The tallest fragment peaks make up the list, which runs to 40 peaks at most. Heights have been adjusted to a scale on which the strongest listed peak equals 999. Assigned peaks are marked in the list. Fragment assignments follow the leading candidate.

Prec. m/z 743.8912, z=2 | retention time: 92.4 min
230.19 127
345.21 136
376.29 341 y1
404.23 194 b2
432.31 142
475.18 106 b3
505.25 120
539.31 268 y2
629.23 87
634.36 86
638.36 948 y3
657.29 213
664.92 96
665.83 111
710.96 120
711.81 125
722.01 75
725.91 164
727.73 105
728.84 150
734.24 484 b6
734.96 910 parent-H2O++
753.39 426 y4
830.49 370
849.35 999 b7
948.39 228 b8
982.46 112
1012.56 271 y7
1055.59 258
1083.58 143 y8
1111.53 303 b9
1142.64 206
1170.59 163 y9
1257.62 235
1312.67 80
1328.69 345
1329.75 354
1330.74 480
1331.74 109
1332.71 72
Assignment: [TMT6plex]-SSAGSDDVYK[TMT6plex] (confident, 99%)
PTMs: a TMT 6/10/11-plex tag on the N-terminus and a TMT 6/10/11-plex tag on K10
Molecular formula: C58[13C]8H105N13[15N]2O23
Theoretical neutral mass: 1485.7717 Da
Mass error: -2.6 ppm
Bonds covered: 7 of 9
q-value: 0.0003
Cleavage: one end was not made by the enzyme
Stretches of unproven order: G4-D6

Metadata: The sample is from Rattus norvegicus. Recorded for this sample: strain: Han Wistar (RjHan:WI); time: 12 weeks on diet; diet: CDAA and CSAA animals mixed in one TMT plex. Enzymatic digestion was performed using trypsin. The spectra come from Orbitrap Fusion Lumos, and fragmentation was by CID. Fragment masses are of low resolution, good to about 0.5 m/z.